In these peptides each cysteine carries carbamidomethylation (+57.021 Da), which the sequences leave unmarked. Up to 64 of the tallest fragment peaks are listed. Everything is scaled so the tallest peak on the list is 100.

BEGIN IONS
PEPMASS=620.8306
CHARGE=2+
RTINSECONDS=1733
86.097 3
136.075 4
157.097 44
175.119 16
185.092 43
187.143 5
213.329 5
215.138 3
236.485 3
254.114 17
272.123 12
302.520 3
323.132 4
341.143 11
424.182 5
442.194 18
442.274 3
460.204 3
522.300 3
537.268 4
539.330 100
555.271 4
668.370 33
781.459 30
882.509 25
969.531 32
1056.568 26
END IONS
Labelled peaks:
175.119  y1+
442.274  y4+
539.330  y5+
668.370  y6+
781.459  y7+
882.509  y8+
969.531  y9+
1056.568  y10+
185.092  b2+
272.123  b3+
460.204  b5+
522.300  y5-NH3+
254.114  b3-H2O+
341.143  b4-H2O+
442.194  b5-H2O+
555.271  b6-H2O+
157.097  a2+
187.143  int TI-CO
215.138  int TI
86.097  imm(L/I)
Likeliest peptide: SPSSTIEPPVAR (0.99)
PTMs: none; Elemental formula: C53H89N15O19; Mass error: +0.6 ppm; Explained intensity: 94%; Bonds covered: 8 of 11; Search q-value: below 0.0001; Order taken from the database: S1-P2, P9-A11

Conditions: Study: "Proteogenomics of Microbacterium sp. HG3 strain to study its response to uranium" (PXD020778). Sample species: Microbacterium sp. Sample details: strain: HG3. Proteins were cut into peptides with trypsin. Recorded on Q Exactive HF.